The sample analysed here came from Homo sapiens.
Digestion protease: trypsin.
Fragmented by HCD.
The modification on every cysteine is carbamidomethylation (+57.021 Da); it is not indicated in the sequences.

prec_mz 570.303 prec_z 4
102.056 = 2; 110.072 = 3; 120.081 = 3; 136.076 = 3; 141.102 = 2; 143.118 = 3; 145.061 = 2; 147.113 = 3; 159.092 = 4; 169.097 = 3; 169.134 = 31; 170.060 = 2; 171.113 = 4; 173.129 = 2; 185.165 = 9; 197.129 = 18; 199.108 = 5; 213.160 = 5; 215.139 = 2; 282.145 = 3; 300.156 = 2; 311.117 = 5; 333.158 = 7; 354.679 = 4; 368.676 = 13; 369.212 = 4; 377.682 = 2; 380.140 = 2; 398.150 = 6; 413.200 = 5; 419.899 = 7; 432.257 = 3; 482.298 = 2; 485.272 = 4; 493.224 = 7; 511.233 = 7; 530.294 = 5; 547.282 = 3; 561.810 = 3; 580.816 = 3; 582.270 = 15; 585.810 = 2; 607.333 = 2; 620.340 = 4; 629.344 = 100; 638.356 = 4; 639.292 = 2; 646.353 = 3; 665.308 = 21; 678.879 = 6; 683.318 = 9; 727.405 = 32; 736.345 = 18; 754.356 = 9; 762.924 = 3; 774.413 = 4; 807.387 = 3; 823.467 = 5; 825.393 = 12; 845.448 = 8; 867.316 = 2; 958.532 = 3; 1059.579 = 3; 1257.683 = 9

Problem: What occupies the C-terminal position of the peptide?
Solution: K = lysine.

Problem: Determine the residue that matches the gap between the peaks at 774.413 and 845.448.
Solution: Taking the difference yields 71.035, in agreement with alanine (A), residue mass 71.037.

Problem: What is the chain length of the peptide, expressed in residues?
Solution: The peptide has 21 residues.

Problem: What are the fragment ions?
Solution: y1 = 147.113; y3 = 432.257; y4 = 547.282; y5 = 646.353; y6 = 774.413; y7 = 845.448; y8 = 958.532; y9 = 1059.579; y9++ = 530.294; y10++ = 580.816; y11 = 1257.683; y11++ = 629.344; y11+++ = 419.899; y12++ = 678.879; y13++ = 727.405; y13+++ = 485.272; y14++ = 762.924; b2 = 311.117; b3 = 398.150; b4 = 511.233; b5 = 582.270; b6 = 683.318; b7 = 754.356; b7++ = 377.682; b8 = 825.393; b8++ = 413.200; y11-H2O++ = 620.340; b3-H2O = 380.140; b4-H2O = 493.224; b6-H2O = 665.308; b6-H2O++ = 333.158; b7-H2O = 736.345; b7-H2O++ = 368.676; b8-H2O = 807.387; internal-AP-CO = 141.102; internal-AP = 169.097; internal-PV-CO = 169.134; internal-PT-CO = 171.113; internal-PV = 197.129; internal-PT = 199.108; internal-TL = 215.139; internal-PTT-H2O = 282.145; internal-PTT = 300.156; imm(E) = 102.056; imm(H) = 110.072

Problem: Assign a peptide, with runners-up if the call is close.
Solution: {"[Acetyl]-MHSLATAAPVPTTLAQVDREK": 0.99}

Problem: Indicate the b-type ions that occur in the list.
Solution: b2, b3, b4, b5, b6, b7 and b8.